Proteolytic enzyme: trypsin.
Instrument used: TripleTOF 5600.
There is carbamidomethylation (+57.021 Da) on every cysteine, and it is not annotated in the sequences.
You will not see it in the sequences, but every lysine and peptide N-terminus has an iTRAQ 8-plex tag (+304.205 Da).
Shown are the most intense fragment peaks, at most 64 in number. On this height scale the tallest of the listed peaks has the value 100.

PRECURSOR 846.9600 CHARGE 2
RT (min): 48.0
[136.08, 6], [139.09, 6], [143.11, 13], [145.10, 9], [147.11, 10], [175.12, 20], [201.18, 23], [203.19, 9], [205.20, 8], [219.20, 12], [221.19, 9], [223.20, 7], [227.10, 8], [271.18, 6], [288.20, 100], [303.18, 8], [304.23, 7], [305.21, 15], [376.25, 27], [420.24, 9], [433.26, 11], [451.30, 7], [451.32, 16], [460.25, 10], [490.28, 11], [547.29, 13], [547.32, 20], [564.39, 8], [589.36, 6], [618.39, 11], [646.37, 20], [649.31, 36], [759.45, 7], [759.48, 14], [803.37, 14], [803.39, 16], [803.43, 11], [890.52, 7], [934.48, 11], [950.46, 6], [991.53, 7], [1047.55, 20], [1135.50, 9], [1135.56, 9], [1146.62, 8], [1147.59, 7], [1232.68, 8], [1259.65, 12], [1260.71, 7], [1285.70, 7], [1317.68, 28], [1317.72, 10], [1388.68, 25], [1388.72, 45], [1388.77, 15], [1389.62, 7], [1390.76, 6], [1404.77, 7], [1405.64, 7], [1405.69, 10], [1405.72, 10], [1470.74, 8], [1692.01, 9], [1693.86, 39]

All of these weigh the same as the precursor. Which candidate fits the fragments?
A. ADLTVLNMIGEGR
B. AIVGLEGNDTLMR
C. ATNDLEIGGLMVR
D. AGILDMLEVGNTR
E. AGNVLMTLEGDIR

AGNVLMTLEGDIR (E).

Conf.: confident
Fragment assignments: y1 175.12, y2 288.20, y4 460.25, y7 803.43, y8 934.48, y9 1047.55, y10 1146.62, y12 1317.68, b1 376.25, b2 433.26, b3 547.32, b4 646.37, b5 759.48, b6 890.52, b11 1405.72, y2-NH3 271.18, b11-NH3 1388.72, a4 618.39, cleaved tag 305.21